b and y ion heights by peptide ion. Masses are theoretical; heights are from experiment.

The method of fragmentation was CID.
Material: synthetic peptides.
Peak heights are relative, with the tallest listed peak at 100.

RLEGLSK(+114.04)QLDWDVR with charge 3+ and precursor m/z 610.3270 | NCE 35
175.119[2%] "y1+"
228.632[2%] "b4++"
270.192[5%] "b2+"
274.187[40%] "y2+"
285.174[2%] "b5++"
328.690[1%] "b6++"
345.664[4%] "y5++"
389.214[26%] "y3+"
399.235[16%] "b3+"
402.206[2%] "y6++"
449.759[12%] "b7++"
456.257[11%] "b4+"
466.235[5%] "y7++"
513.788[20%] "b8++"
569.341[99%] "b5+"
570.330[61%] "b9++"
575.294[70%] "y4+"
587.304[40%] "y8++"
627.844[37%] "b10++"
630.820[17%] "y9++"
656.373[56%] "b6+"
687.362[7%] "y10++"
690.321[100%] "y5+"
715.873[8%] "y11++"
720.883[17%] "b11++"
778.397[69%] "b12++"
780.394[5%] "y12++"
803.405[81%] "y6+"
827.931[12%] "b13++"
836.936[2%] "y13++"
898.510[17%] "b7+"
931.463[27%] "y7+"
1026.569[3%] "b8+"
1139.653[2%] "b9+"
1173.601[1%] "y8+"

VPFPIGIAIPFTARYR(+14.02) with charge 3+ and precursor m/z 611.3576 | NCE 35
197.128[2%] "b2+"
344.197[5%] "b3+"
462.756[1%] "y7++"
519.298[1%] "y8++"
554.334[5%] "b5+"
639.870[19%] "y11++"
696.411[4%] "y12++"
744.938[100%] "y13++"
818.472[21%] "y14++"
866.998[4%] "y15++"

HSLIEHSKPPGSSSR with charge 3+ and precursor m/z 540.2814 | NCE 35
225.098[10%] "b2+"
290.658[2%] "b5++"
295.648[8%] "y6++"
344.175[92%] "y7++"
349.183[2%] "y3+"
359.188[10%] "b6++"
402.704[10%] "b7++"
408.222[8%] "y8++"
436.215[5%] "y4+"
451.266[8%] "b4+"
466.751[67%] "b8++"
493.237[10%] "y5+"
515.277[15%] "b9++"
520.268[22%] "y10++"
580.309[8%] "b5+"
584.789[5%] "y11++"
590.289[27%] "y6+"
592.315[2%] "b11++"
641.331[18%] "y12++"
687.342[100%] "y7+"
697.873[40%] "y13++"
717.368[10%] "b6+"
722.863[8%] "b14++"
741.389[55%] "y14++"
804.400[10%] "b7+"
815.437[2%] "y8+"
932.495[22%] "b8+"

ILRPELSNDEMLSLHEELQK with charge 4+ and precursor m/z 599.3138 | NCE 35
227.175[7%] "b2+"
240.668[4%] "b4++"
261.805[1%] "y6+++"
305.190[2%] "b5++"
361.732[14%] "b6++"
383.277[11%] "b3+"
388.255[2%] "y3+"
392.203[3%] "y6++"
405.248[27%] "b7++"
409.885[2%] "y10+++"
448.745[4%] "y7++"
452.899[14%] "y11+++"
462.269[7%] "b8++"
480.329[1%] "b4+"
491.241[5%] "y12+++"
492.261[16%] "y8++"
517.298[3%] "y4+"
519.783[22%] "b9++"
529.256[21%] "y13+++"
548.803[35%] "y9++"
558.266[23%] "y14+++"
583.638[6%] "b15+++"
584.304[18%] "b10++"
609.372[16%] "b5+"
614.324[49%] "y10++"
638.975[2%] "y16+++"
646.341[2%] "y5+"
649.824[6%] "b11++"
669.667[8%] "b17+++"
671.326[13%] "y17+++"
678.845[43%] "y11++"
706.366[4%] "b12++"
707.361[2%] "b18+++"
722.456[24%] "b6+"
723.360[100%] "y18+++"
736.359[53%] "y12++"
749.882[8%] "b13++"
750.047[4%] "b19+++"
761.055[66%] "y19+++"
783.400[20%] "y6+"
793.380[62%] "y13++"
806.424[3%] "b14++"
809.488[12%] "b7+"
836.896[34%] "y14++"
893.438[3%] "y15++"
923.531[4%] "b8+"
983.516[2%] "y8+"
1003.996[1%] "b17++"
1038.558[1%] "b9+"

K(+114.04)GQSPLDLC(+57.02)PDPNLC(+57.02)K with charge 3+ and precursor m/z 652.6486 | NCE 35
307.143[5%] "y2+"
316.165[1%] "y5++"
420.228[6%] "y3+"
422.205[38%] "y7++"
428.225[2%] "b3+"
477.256[13%] "b8++"
502.220[22%] "y8++"
515.257[10%] "b4+"
534.270[4%] "y4+"
557.271[74%] "b9++"
558.762[9%] "y9++"
605.798[2%] "b10++"
612.310[4%] "b5+"
616.276[5%] "y10++"
631.323[18%] "y5+"
663.311[1%] "b11++"
711.838[1%] "b12++"
721.344[4%] "y12++"
725.394[4%] "b6+"
746.350[5%] "y6+"
764.860[3%] "y13++"
768.859[2%] "b13++"
825.401[6%] "b14++"
828.890[3%] "y14++"
840.421[9%] "b7+"
843.403[100%] "y7+"
857.400[1%] "y15++"
905.417[5%] "b15++"
953.505[8%] "b8+"
1003.434[9%] "y8+"
1113.536[12%] "b9+"
1116.518[1%] "y9+"

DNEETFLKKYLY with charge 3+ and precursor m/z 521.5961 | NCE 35
182.081[4%] "y1+"
230.077[6%] "b2+"
357.713[6%] "y5++"
359.120[3%] "b3+"
414.255[4%] "y6++"
458.229[1%] "y3+"
488.162[12%] "b4+"
489.232[4%] "b8++"
538.313[45%] "y8++"
586.324[3%] "y4+"
602.834[27%] "y9++"
634.812[2%] "b10++"
667.356[100%] "y10++"
691.354[2%] "b11++"
724.377[6%] "y11++"

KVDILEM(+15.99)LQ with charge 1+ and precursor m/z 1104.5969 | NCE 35
456.282[4%] "b4+"
569.366[13%] "b5+"
649.323[2%] "y5+"
698.408[33%] "b6+"
762.407[4%] "y6+"
845.444[31%] "b7+"
877.434[2%] "y7+"
958.528[100%] "b8+"
976.502[7%] "y8+"

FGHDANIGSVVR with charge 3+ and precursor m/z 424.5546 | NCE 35
171.582[1%] "b3++"
175.119[2%] "y1+"
187.132[2%] "y3++"
229.095[1%] "b4++"
230.648[3%] "y4++"
259.158[7%] "y5++"
274.187[13%] "y2+"
315.700[6%] "y6++"
321.635[7%] "b6++"
342.156[1%] "b3+"
372.722[3%] "y7++"
373.256[18%] "y3+"
378.177[38%] "b7++"
406.688[14%] "b8++"
408.240[1%] "y8++"
450.204[5%] "b9++"
457.183[2%] "b4+"
460.288[39%] "y4+"
499.738[40%] "b10++"
517.309[100%] "y5+"
528.220[3%] "b5+"
549.272[2%] "b11++"
630.393[4%] "y6+"
642.263[23%] "b6+"
755.347[8%] "b7+"
812.369[2%] "b8+"

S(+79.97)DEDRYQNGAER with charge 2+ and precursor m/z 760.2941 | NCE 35
432.220[33%] "y4+"
497.247[54%] "y8++"
546.263[5%] "y5+"
554.760[31%] "y9++"
619.281[100%] "y10++"
674.322[2%] "y6+"
676.795[49%] "y11++"
683.203[2%] "b5+"
837.385[4%] "y7+"
846.267[2%] "b6+"
974.325[4%] "b7+"
1088.368[2%] "b8+"
1345.469[2%] "b11+"

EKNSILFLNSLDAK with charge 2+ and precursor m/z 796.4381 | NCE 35
258.145[2%] "b2+"
333.177[4%] "y3+"
372.188[3%] "b3+"
446.261[3%] "y4+"
459.220[2%] "b4+"
533.293[9%] "y5+"
572.304[8%] "b5+"
573.811[2%] "b10++"
630.353[2%] "b11++"
647.336[27%] "y6+"
667.869[12%] "y12++"
685.388[8%] "b6+"
723.385[2%] "b13++"
731.917[15%] "y13++"
760.420[36%] "y7+"
832.456[8%] "b7+"
907.488[63%] "y8+"
945.540[10%] "b8+"
1020.572[100%] "y9+"
1059.583[4%] "b9+"
1133.656[13%] "y10+"
1146.615[2%] "b10+"
1220.688[15%] "y11+"
1259.699[4%] "b11+"
1334.731[24%] "y12+"
1374.726[25%] "b12+"
1445.763[4%] "b13+"